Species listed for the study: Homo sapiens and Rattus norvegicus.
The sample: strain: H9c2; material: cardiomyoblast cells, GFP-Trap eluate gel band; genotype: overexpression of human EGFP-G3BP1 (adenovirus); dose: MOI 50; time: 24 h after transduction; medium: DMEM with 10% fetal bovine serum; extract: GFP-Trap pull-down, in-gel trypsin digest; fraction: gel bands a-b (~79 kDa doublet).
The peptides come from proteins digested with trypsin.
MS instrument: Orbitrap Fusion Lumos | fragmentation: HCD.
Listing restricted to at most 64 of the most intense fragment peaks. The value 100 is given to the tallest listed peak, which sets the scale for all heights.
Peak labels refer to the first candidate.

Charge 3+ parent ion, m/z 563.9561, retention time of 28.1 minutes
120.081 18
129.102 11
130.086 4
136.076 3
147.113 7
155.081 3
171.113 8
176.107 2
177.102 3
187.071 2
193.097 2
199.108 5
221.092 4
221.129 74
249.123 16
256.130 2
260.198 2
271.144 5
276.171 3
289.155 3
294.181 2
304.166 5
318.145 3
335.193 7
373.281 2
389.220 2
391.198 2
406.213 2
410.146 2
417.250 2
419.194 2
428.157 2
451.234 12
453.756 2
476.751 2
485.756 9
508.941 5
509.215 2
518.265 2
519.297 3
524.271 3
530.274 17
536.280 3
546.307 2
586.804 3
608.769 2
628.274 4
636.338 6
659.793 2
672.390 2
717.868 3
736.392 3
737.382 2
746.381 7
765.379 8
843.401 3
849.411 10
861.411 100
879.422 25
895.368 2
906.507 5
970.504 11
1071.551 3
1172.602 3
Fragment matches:
y1	147.11
y2	260.20
y3	373.28
y6	736.39
y8	970.50
y8²⁺	485.76
y9	1071.55
y9²⁺	536.28
y10	1172.60
y10²⁺	586.80
y11²⁺	636.34
y12²⁺	717.87
y13²⁺	746.38
y14³⁺	530.27
b2	199.11
b3	256.13
b4	419.19
b5	518.27
y1-H2O	129.10
y1-NH3	130.09
y6-CH4SO	672.39
y8-CH4SO	906.51
y8-CH4SO²⁺	453.76
y8-H2O²⁺	476.75
y13-H2O²⁺	737.38
a2	171.11
a4	391.20
imm Y	136.08
Best hit: TPGYVTTPHTM(ox)DLLK
ID confidence: almost certain
Mods: oxidation on M11
Formula: C75H120N18O24S
Calculated monoisotopic mass: 1688.8444 Da
Error: +1.2 ppm
Explained intensity: 28%
Bonds covered: 11 of 14
Measured neutral mass: 1688.846 Da
Residues whose order the peaks leave open: P8-H9, T10-D12